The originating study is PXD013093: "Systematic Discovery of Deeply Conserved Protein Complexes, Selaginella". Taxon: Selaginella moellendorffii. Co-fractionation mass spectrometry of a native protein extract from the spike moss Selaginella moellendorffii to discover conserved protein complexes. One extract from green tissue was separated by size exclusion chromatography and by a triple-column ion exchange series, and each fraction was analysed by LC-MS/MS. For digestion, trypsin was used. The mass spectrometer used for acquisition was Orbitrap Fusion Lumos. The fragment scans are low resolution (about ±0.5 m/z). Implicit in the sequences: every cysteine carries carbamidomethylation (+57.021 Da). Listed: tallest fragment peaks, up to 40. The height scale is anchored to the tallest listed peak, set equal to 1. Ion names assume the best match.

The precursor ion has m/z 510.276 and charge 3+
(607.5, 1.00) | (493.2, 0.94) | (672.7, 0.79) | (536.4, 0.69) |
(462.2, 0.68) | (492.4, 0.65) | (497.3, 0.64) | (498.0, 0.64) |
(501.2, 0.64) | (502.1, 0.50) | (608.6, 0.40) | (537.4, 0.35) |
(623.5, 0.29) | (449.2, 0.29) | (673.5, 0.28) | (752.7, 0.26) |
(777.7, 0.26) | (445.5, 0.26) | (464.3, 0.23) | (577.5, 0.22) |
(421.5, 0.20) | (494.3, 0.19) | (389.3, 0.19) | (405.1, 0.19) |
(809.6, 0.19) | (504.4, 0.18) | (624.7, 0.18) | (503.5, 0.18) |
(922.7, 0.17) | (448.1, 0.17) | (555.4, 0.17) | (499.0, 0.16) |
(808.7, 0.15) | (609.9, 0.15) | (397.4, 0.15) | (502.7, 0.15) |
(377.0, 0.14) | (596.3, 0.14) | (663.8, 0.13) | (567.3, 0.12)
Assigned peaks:
421.5 y3 +FVR
536.4 y4 +D
607.5 y5 +A
777.7 y7 +GI
567.3 y10(2+) +LIE
672.7 y13(2+) +PGG
397.4 b6
623.5 b8 +LI
752.7 b9 +E
377.0 b9(2+)
809.6 b10 +G
922.7 b11 +I
462.2 b11(2+)
497.3 b12(2+) +A
504.4 precursor-H2O(3+)
608.6 y5 iso1
Interpretation: GGAPGGLIEGIADFVR
Assignment confidence: very strong, 99%
Next best: n/a
Modifications: none
Theoretical neutral mass: 1527.8045 Da
Intensity explained: 46%
Bonds covered: 8 of 15
From protein: Uncharacterized protein (SELMODRAFT_232195, D8RS63)
Neutral mass: 1527.806 Da